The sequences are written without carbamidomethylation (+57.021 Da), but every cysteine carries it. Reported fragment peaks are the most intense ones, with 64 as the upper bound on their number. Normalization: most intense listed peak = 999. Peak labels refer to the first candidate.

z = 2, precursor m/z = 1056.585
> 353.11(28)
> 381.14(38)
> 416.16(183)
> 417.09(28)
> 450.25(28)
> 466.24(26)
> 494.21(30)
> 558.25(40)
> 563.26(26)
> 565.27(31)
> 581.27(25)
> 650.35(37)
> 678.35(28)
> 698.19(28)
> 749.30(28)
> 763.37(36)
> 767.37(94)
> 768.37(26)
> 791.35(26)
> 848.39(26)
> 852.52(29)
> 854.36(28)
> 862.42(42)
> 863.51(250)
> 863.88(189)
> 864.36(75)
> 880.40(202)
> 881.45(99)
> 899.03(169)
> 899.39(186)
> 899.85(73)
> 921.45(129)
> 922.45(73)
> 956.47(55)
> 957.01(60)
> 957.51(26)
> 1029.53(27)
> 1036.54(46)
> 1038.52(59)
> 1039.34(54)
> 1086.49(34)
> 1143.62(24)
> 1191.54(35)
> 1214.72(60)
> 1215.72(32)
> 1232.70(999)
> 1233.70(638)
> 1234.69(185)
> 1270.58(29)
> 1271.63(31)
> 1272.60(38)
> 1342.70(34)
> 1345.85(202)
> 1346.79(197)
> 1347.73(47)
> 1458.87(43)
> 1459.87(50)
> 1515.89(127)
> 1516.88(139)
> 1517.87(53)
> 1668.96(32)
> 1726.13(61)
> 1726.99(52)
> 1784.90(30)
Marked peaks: [(558.25, "y5"), (921.45, "y8 +SLY"), (1036.54, "y9 +D"), (1232.70, "y11 +PV"), (1345.85, "y12 +I"), (1458.87, "y13 +L"), (1515.89, "y14 +G"), (1726.13, "y16 +PI"), (863.88, "y16++"), (899.39, "y17++ +A"), (767.37, "b8"), (880.40, "b9 +I"), (1191.54, "b12 +PVD"), (1214.72, "y11-H2O"), (466.24, "b5-H2O"), (749.30, "b8-H2O"), (862.42, "b9-H2O"), (852.52, "a9"), (768.37, "b8 iso1"), (881.45, "b9 iso1"), (922.45, "y8 iso1"), (1233.70, "y11 iso1"), (1346.79, "y12 iso1"), (1516.88, "y14 iso1"), (1726.99, "y16 iso1")]
Match: AEDAPIGLIPVDSLYSPVKK 99%
Molecular formula: C97H158N22O30
Matched intensity: 64%
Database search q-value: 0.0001

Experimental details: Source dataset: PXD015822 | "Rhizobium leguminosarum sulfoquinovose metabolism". Sample origin: Rhizobium cf. leguminosarum. Sample details: material: whole cell lysate; treatment: sulfoquinovose. The peptides come from proteins digested with trypsin. The fragmentation method was CID, and the measurements were made on LTQ Orbitrap Elite. Expect fragment mass errors of up to 0.5 m/z.